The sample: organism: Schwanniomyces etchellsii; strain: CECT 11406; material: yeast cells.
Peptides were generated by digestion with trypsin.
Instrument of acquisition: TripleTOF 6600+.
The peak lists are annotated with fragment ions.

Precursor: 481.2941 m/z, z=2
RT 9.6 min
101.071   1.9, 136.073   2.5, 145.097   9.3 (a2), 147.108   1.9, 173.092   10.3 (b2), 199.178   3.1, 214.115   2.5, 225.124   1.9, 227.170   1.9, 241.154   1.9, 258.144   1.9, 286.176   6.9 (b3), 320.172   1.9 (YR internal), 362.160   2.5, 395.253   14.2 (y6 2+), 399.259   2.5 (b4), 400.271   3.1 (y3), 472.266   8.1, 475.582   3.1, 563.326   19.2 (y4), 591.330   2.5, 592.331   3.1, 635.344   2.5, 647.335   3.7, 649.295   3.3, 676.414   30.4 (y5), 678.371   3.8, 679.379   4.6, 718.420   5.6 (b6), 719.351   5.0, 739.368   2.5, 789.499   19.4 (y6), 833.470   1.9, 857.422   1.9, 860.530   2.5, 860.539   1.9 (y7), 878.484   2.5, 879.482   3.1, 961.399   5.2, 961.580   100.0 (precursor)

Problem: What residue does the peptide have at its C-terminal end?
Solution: Lysine (K)

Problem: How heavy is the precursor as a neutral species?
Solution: The value is 960.574 Da, the product of (m/z − 1.00728) and 2.

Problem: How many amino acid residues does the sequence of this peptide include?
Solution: It has 8 residues.

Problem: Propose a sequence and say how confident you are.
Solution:
1) TAILYRPK (prob. 0.99)

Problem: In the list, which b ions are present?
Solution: b2, b3, b4 and b6.

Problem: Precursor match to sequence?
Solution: Error -2.1 ppm vs. calculated m/z 481.2951.

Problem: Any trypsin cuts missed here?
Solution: Missed cleavages: none.